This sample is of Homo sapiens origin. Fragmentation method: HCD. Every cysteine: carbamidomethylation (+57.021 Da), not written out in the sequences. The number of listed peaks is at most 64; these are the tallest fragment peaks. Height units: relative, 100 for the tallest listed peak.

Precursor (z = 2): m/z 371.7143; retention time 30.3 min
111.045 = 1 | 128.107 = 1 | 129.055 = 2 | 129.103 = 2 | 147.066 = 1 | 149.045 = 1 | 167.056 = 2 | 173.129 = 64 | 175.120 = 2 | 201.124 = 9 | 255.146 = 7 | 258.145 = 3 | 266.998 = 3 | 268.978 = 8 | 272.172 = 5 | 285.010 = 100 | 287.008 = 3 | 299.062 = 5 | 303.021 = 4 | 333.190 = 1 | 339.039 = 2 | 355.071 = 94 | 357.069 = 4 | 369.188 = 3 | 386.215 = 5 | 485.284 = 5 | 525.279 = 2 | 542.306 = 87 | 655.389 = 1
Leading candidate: SLGVNPR
Confidence: 99%
Chemical formula: C31H55N11O10
Theoretical neutral mass: 741.4133 Da
Taxon: Homo sapiens
Neutral mass: 741.414 Da
Fragment matches:
| m/z | ion |
|---|---|
| 173.129 | a2+ |
| 175.120 | y1+ |
| 201.124 | b2+ |
| 255.146 | y2-NH3+ |
| 258.145 | b3+ |
| 272.172 | y2+ |
| 369.188 | y3-NH3+ |
| 386.215 | y3+ |
| 485.284 | y4+ |
| 525.279 | y5-NH3+ |
| 542.306 | y5+ |
| 655.389 | y6+ |